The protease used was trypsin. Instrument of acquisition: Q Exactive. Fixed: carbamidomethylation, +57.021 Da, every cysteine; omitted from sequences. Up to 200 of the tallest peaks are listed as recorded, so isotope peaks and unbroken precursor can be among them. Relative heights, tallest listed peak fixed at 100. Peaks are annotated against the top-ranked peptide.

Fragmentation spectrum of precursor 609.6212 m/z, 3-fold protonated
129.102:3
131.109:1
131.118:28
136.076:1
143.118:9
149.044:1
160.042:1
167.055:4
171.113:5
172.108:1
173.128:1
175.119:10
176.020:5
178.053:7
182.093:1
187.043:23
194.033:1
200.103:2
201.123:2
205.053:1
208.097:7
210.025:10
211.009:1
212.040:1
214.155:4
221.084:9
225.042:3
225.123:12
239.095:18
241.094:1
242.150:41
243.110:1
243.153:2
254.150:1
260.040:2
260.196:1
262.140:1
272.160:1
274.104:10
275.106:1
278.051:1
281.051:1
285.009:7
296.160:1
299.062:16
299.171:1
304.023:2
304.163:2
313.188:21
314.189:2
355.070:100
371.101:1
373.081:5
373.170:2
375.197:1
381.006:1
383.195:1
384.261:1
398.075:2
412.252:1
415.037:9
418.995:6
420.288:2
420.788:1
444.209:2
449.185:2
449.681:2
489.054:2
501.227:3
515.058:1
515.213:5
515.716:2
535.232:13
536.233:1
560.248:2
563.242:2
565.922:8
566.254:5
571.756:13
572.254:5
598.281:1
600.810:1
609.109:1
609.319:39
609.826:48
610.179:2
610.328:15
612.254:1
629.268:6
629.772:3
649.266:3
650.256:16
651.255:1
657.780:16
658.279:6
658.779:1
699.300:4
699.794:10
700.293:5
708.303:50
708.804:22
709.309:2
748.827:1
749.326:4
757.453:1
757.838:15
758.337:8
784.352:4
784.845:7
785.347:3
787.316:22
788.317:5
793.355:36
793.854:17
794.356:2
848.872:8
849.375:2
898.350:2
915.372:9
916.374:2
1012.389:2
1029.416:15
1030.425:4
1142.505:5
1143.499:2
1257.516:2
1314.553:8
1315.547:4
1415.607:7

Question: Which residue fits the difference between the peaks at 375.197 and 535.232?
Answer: The residue matching the gap of 160.035 is cysteine (C) with carbamidomethylation, residue mass 160.031.

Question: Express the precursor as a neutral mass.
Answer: (m/z − 1.00728) × 3 = 1825.842 Da.

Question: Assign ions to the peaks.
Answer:
y12^2+ 708.303
b2 242.150
y14^2+ 793.355
y6 787.316
y12^2+ M+1 708.804
b3 313.188
y14^2+ M+1 793.854
y5 650.256
y11^2+ 657.780
y8 1029.416
y13^2+ 757.838
y9^2+ 571.756
y4 535.232
b2-NH3 225.123
y12-NH3^2+ 699.794
y1 175.119
TGD internal 274.104
y7 915.372
AV-CO internal 143.118
y13^2+ M+1 758.337
y11 1314.553
y15-NH3^2+ 848.872
y14-NH3^2+ 784.845
y12 1415.607
y10^2+ 629.268
y11^2+ M+1 658.279
y8^2+ 515.213
y12-NH3^2+ M+1 700.293
y6 M+1 788.317
y9^2+ M+1 572.254
y9 1142.505
AV internal 171.113
y8 M+1 1030.425
y11 M+1 1315.547
y13-NH3^2+ 749.326
y12-H2O^2+ 699.300
a2 214.155
y14-H2O^2+ 784.352
y14-NH3^2+ M+1 785.347
y10^2+ M+1 629.772
y11-NH3^2+ 649.266
b2 M+1 243.153
y7 M+1 916.374
y15-NH3^2+ M+1 849.375
y12^2+ M+2 709.309
y14^2+ M+2 794.356
b3 M+1 314.189
y7-NH3 898.350
QA internal 200.103
VTGD internal 373.170
y7-NH3^2+ 449.681
y9 M+1 1143.499
y7-H2O^2+ 449.185
y8-NH3 1012.389
y8^2+ M+1 515.716
y2 304.163
VT internal 201.123
y9-NH3^2+ 563.242
y13-H2O^2+ 748.827
a4 384.261
y5 M+1 651.255
QAV internal 299.171
y3 375.197
y11^2+ M+2 658.779
y4 M+1 536.233
AVT internal 272.160
QA-CO internal 172.108
b3-NH3 296.160
VT-CO internal 173.128
TGD internal M+1 275.106
b4 412.252
AVT-H2O internal 254.150
NQ internal 243.110

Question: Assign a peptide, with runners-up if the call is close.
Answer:
1. LQAVTGDLNQHDCAER, probability 0.99

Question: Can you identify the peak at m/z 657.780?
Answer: mz=657.780; ion=y11^2+; description=the last 11 residues (GDLNQHDCAER), charge 2+